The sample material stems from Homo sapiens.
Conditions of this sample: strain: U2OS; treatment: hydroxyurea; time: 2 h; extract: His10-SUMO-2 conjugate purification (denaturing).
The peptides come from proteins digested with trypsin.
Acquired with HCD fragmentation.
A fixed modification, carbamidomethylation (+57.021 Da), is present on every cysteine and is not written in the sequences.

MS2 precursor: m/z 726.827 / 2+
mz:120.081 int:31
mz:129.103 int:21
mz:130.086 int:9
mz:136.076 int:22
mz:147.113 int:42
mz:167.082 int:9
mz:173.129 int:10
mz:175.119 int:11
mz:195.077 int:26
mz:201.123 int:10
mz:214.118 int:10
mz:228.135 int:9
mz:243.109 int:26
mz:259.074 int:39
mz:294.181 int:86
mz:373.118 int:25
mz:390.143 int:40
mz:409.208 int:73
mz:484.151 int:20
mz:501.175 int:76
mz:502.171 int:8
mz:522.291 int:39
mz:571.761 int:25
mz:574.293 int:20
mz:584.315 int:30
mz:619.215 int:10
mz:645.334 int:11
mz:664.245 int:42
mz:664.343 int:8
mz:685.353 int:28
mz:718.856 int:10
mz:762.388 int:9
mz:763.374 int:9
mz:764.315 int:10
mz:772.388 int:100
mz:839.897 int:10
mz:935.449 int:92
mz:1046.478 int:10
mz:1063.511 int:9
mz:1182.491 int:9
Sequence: QM[+15.9949]NQYSYIDFK (confidence 99%)
Mods: oxidation on M2; Chemical formula: C65H93N15O21S; Monoisotopic mass: 1451.6391 Da; Matched intensity: 75%; Backbone bonds with an ion: 8 of 10; Protein match: E3 ubiquitin-protein ligase RNF216 (RNF216, Q9NWF9); Location: 431-441; Measured neutral mass: 1451.639 Da
Peaks accounted for: 772.388 y6; 935.449 y7; 294.181 y2; 501.175 b4-17; 409.208 y3; 664.245 b5-17; 147.113 y1; 390.143 b3; 259.074 b2-17; 522.291 y4; 120.081 F immonium; 685.353 y5; 243.109 int(NQ); 373.118 b3-17; 136.076 Y immonium; 129.103 y1-18; 1046.478 y8-17; 130.086 y1-17; 1063.511 y8